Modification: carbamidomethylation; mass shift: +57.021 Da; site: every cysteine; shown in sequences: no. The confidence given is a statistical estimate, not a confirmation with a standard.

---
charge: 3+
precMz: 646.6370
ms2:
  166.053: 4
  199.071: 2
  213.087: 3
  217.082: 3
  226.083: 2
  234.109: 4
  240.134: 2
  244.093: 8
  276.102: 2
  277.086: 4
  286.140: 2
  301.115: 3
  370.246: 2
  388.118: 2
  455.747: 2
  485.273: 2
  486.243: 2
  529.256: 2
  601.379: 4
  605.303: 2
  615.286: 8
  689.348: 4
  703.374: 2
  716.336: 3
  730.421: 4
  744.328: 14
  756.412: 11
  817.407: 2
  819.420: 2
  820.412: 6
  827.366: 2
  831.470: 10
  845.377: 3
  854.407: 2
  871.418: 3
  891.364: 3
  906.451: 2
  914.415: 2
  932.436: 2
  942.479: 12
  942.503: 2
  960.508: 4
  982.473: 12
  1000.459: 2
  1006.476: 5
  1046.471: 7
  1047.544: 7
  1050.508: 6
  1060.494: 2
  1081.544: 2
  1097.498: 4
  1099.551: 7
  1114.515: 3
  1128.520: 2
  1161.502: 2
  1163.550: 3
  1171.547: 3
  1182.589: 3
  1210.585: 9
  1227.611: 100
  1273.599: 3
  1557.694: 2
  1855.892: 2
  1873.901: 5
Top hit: RQSGGEEM[Oxidation]SETEQRIGK (confidence 99%)
PTMs: oxidation on M8
Formula: C75H128N26O32S
Theoretical neutral mass: 1936.8909 Da
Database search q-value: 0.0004
Order not fixed by the main ion series: R1-G5, Q13-K17
What each peak is: 601.379 (y5); 730.421 (y6); 831.470 (y7); 960.508 (y8); 1047.544 (y9); 486.243 (b5); 615.286 (b6); 744.328 (b7); 891.364 (b8); 942.503 (y8-H2O); 827.366 (b8-CH4SO); 1557.694 (b14-CH4SO); 716.336 (a7)

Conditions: Species: Caenorhabditis elegans. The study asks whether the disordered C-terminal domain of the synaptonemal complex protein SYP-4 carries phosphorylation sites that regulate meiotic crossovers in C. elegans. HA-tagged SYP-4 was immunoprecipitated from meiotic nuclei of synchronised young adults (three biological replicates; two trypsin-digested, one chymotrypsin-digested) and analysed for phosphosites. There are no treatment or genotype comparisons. Conditions of this sample: strain: syp-4::ha(ie29); gfp::cosa-1(meIs8); genotype: HA-tagged SYP-4, GFP-tagged COSA-1; material: meiotic nuclei from germline; time: young adult (48 hours after L1); medium: peptone-enriched nematode growth medium with E. coli OP50; treatment: bait: anti-HA antibody (SYP-4::HA); extract: anti-HA immunoprecipitation, in-gel digestion. The digest was prepared with chymotrypsin.